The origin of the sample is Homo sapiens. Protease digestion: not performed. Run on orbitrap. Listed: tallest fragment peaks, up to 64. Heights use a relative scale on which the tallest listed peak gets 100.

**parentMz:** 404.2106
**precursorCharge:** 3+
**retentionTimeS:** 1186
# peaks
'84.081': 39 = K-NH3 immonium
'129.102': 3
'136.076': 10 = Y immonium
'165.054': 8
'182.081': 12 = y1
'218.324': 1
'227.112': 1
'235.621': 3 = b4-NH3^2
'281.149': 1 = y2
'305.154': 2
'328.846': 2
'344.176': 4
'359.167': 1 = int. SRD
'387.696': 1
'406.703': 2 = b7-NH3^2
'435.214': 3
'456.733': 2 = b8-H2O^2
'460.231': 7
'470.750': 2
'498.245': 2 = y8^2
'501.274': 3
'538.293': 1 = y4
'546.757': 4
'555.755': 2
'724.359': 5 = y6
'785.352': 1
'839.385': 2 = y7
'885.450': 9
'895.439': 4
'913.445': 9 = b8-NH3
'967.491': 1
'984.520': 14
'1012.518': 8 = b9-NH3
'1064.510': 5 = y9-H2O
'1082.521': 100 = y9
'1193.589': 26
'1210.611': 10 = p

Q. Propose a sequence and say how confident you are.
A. KSRDGERTVY
Reliability: secure, 99%

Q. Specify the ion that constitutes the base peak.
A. At m/z 1082.521 the ion is y9, which denotes the last 9 residues (SRDGERTVY), charge 1+.